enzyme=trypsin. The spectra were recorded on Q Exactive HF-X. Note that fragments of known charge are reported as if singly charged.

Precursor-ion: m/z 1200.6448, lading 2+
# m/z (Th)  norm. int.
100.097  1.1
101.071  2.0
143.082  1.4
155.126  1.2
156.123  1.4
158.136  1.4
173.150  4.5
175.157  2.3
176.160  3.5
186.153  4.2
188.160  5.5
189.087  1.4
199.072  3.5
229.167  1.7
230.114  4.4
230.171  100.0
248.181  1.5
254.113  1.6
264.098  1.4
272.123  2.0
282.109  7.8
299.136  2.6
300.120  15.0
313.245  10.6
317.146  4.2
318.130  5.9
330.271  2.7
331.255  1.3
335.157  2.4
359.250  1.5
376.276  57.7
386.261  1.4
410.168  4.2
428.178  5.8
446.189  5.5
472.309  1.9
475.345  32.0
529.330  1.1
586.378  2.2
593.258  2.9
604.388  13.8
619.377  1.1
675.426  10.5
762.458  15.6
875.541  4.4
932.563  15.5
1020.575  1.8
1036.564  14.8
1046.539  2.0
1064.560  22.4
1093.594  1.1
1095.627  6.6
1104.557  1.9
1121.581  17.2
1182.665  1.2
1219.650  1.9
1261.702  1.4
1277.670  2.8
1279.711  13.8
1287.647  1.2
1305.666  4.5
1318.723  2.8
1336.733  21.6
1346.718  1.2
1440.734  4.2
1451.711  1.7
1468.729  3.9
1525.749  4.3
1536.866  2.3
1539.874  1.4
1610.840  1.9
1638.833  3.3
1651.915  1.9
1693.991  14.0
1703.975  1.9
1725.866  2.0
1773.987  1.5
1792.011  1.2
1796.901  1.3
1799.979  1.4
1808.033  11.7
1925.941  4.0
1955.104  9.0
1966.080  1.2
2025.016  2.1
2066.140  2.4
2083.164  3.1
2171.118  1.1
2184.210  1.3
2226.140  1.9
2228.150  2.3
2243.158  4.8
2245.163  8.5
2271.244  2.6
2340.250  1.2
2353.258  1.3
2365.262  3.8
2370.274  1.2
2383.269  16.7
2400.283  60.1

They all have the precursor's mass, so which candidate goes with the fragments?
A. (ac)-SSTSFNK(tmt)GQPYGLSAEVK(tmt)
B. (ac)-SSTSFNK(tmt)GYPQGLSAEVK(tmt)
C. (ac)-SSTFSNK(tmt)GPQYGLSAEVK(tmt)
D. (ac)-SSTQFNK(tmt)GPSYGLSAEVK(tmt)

(ac)-SSTQFNK(tmt)GPSYGLSAEVK(tmt) (D). b and y ions matched: 20 for A, 18 for B, 20 for C and 30 for D.

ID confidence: firm, 99%
Peak labels: imm(Q) (101.071), a_2 (189.087), b_2-H2O (199.072), internal-TQ (230.114), intact tag (230.171), internal-STQ-H2O (299.136), b_3-H2O (300.120), internal-STQ (317.146), b_3 (318.130), y_1-NH3 (359.250), y_1 (376.276), b_4-H2O (428.178), b_4 (446.189), internal-NK(tmt) (472.309), y_2 (475.345), internal-NK(tmt)G (529.330), y_3-H2O (586.378), b_5 (593.258), y_3 (604.388), internal-FNK(tmt) (619.377), y_4 (675.426), y_5 (762.458), y_6 (875.541), y_7 (932.563), a_7 (1036.564), b_7-H2O (1046.539), b_7 (1064.560), y_8 (1095.627), b_8-NH3 (1104.557), b_8 (1121.581), y_9 (1182.665), y_10-H2O (1261.702), a_10 (1277.670), y_10 (1279.711), b_10-H2O (1287.647), b_10 (1305.666), y_11-H2O (1318.723), y_11 (1336.733), a_11 (1440.734), b_11-NH3 (1451.711), b_11 (1468.729), b_12 (1525.749), a_13 (1610.840), b_13 (1638.833), y_12 (1693.991), b_14 (1725.866), b_15 (1796.901), y_13 (1808.033), b_16 (1925.941), y_14 (1955.104), b_17 (2025.016), y_15-NH3 (2066.140), y_15 (2083.164), y_16 (2184.210), y_17 (2271.244), prec (2400.283)